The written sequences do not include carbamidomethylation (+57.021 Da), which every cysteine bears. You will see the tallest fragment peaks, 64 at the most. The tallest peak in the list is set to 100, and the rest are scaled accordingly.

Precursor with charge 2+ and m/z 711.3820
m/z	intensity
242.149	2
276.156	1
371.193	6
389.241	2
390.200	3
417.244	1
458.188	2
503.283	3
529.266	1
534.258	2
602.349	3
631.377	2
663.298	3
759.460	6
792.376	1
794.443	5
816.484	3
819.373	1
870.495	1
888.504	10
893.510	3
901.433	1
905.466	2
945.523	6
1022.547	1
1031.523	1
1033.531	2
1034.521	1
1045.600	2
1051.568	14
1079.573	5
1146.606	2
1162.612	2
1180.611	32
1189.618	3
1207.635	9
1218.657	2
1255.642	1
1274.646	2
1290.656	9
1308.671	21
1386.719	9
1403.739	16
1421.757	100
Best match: LTQGEVYK[+86.0368]ELR [0.90]
Precursor mass error: -4.7 ppm
Explained intensity: 53%
Backbone bonds with an ion: 8 of 10
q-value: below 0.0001
Species: Mus musculus
Observed mass: 1420.749 Da
Fragment assignments:
242.149	2	none
276.156	1	none
371.193	6	none
389.241	2	none
390.200	3	none
417.244	1	y_3+
458.188	2	none
503.283	3	none
529.266	1	b_5+
534.258	2	none
602.349	3	none
631.377	2	y_4+
663.298	3	none
759.460	6	none
792.376	1	none
794.443	5	y_5+
816.484	3	none
819.373	1	none
870.495	1	none
888.504	10	none
893.510	3	y_6+
901.433	1	none
905.466	2	none
945.523	6	none
1022.547	1	y_7+
1031.523	1	none
1033.531	2	none
1034.521	1	none
1045.600	2	none
1051.568	14	none
1079.573	5	y_8+
1146.606	2	none
1162.612	2	none
1180.611	32	none
1189.618	3	y_9-H2O+
1207.635	9	y_9+
1218.657	2	none
1255.642	1	none
1274.646	2	none
1290.656	9	y_10-H2O+
1308.671	21	y_10+
1386.719	9	none
1403.739	16	none
1421.757	100	precursor+

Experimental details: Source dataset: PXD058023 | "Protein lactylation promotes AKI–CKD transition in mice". Taxonomy: Mus musculus. Sample details: material: kidney. Protease: trypsin. Instrument for these spectra: timsTOF Pro. Fragment peaks have been charge-reduced to 1+ wherever their charge could be determined.